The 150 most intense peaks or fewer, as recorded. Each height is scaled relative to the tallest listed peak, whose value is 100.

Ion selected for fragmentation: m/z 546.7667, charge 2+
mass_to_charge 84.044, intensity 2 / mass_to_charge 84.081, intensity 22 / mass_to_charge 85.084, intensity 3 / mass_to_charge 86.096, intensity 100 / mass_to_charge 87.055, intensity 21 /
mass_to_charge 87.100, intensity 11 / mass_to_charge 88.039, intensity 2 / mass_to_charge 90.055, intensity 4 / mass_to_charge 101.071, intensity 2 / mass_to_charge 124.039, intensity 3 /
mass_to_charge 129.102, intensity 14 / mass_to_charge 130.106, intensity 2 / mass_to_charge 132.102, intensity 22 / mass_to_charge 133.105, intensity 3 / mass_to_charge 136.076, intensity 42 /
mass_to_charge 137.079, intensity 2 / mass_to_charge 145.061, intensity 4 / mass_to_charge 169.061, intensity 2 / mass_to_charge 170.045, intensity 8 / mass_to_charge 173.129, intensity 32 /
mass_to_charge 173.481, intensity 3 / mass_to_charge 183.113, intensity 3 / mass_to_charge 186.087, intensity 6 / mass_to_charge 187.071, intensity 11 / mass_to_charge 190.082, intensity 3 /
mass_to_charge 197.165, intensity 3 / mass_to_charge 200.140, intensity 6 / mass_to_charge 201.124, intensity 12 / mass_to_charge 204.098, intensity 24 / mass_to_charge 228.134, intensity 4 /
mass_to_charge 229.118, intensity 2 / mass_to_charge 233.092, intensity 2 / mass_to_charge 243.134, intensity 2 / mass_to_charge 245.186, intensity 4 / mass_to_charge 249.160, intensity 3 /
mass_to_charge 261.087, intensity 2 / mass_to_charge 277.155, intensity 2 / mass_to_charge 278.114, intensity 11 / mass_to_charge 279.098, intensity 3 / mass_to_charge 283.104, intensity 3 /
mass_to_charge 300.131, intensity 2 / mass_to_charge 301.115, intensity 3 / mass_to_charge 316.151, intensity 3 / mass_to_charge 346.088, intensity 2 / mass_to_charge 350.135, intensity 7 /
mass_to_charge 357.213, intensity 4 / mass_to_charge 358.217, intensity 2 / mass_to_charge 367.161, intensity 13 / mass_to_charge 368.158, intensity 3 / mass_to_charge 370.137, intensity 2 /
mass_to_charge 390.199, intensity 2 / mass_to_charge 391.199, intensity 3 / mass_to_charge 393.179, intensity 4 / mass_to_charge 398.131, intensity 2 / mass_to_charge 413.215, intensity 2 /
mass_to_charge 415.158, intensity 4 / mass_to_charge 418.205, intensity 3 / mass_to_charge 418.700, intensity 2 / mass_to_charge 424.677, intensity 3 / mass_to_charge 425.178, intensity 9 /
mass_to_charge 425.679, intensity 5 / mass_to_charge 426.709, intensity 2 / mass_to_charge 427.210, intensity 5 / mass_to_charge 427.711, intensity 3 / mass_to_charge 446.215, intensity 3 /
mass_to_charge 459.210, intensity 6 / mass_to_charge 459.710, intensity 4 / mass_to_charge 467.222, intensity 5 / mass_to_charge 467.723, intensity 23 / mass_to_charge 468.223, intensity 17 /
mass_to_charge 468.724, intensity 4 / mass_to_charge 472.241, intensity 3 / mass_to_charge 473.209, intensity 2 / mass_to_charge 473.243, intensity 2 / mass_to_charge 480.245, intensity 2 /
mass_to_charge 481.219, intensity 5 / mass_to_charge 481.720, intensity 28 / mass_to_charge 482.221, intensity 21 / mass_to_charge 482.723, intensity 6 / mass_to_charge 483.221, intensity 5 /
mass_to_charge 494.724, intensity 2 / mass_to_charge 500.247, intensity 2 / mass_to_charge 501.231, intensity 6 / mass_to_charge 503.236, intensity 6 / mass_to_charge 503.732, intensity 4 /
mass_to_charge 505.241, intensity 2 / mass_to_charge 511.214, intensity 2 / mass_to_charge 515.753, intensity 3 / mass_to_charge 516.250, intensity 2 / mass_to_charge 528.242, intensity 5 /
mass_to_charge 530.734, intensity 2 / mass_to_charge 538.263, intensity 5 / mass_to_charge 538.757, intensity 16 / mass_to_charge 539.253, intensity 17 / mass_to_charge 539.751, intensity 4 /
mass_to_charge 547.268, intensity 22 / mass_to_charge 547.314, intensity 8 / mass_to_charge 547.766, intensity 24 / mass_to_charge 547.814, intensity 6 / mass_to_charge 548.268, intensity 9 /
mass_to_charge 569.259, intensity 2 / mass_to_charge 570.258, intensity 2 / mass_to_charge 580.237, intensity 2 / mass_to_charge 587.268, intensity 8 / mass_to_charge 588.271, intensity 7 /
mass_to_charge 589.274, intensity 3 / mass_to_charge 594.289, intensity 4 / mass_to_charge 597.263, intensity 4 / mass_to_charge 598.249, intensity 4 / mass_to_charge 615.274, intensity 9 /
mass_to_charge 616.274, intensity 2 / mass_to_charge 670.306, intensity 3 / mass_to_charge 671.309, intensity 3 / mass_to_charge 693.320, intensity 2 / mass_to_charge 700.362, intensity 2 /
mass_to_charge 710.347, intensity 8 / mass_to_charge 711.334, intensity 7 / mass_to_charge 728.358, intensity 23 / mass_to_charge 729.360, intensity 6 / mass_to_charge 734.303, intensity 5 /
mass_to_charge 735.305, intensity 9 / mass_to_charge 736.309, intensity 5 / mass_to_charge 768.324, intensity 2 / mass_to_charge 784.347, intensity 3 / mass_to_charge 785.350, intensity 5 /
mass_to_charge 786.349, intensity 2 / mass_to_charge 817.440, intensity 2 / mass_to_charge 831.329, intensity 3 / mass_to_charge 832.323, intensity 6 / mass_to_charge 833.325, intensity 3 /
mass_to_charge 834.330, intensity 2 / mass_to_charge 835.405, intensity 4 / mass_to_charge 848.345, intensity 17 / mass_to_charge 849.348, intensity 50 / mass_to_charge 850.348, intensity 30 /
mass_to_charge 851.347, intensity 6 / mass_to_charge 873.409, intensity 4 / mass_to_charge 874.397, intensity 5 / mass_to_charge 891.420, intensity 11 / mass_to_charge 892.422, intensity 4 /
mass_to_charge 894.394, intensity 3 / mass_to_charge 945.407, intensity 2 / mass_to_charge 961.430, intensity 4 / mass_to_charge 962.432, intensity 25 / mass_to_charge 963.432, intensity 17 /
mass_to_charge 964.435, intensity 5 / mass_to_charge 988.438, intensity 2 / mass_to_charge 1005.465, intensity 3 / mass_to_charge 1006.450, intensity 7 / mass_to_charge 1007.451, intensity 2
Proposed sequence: KLDDDM[Oxidation]NLL
Est. probability: 0.99
PTMs: oxidation on M6; Calculated mass: 1091.5169 Da; Intensity explained: 22%; Cleavages seen: 6 of 8; Protein match: Caspase-8 (CASP8, Q14790); Position in protein: 132-140; Species: Homo sapiens; Neutral mass: 1091.519 Da; Order taken from the database: K1-D3
Peak labels: 132.102 y1+; 245.186 y2+; 357.213 b3+; 472.241 b4+; 587.268 b5+; 734.303 b6+; 848.345 b7+; 424.677 b7++; 961.430 b8+; 481.219 b8++; 569.259 b5-H2O+; 670.306 b6-CH4SO+; 784.347 b7-CH4SO+; 346.088 internal DDD; 84.081 imm K-NH3; 86.096 imm L/I; 87.055 imm N; 88.039 imm D; 85.084 imm K-NH3 isotope; 87.100 imm L/I isotope; 133.105 y1+ isotope
Likely interfering peptide: SLDGQNIYNA/2 at m/z 547.76, with 90.055 y1+; 201.124 b2+; 204.098 y2+; 316.151 b3+; 367.161 y3+; 480.245 y4+; 501.231 b5+; 594.289 y5+; 615.274 b6+; 728.358 b7+; 891.420 b8+; 894.394 y8+; 1005.465 b9+

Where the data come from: Sample from Homo sapiens. Recorded for this sample: run type: fraction series; strain: SK-N-MC expressing HLA-A*02:01; material: cells; health: Ewing sarcoma; treatment: interferon gamma; dose: 100 IU/mL; time: 24 h; extract: HLA class I peptides (bb7.2 immunoprecipitation); fraction: 3. The samples were not digested with a protease. The spectra come from Orbitrap Fusion, and fragmentation was by HCD.